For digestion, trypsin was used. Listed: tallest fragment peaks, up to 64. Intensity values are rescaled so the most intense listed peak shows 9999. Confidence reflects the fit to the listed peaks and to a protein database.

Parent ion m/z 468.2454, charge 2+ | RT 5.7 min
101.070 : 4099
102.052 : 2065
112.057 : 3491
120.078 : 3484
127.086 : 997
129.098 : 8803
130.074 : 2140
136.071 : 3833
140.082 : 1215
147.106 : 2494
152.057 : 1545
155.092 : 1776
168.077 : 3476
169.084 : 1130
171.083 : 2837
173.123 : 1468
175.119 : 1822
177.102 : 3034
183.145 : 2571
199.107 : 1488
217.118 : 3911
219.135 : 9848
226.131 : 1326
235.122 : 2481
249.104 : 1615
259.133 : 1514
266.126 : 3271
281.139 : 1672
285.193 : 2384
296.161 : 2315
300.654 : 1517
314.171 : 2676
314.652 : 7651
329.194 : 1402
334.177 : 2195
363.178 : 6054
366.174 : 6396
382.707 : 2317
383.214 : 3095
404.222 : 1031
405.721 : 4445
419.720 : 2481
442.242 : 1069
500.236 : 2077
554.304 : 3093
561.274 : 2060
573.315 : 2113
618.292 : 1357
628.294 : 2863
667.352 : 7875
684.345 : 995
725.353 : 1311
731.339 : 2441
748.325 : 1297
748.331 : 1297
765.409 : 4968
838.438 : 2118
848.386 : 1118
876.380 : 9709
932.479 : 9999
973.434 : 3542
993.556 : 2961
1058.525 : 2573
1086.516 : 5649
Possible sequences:
* PIKMSM(+15.99)GR, 0.30
Precursor neutral mass: 934.476 Da
Fragment ions: 175.119 = y1; 363.178 = y6 2+; 419.720 = y7 2+; 725.353 = y6; 838.438 = y7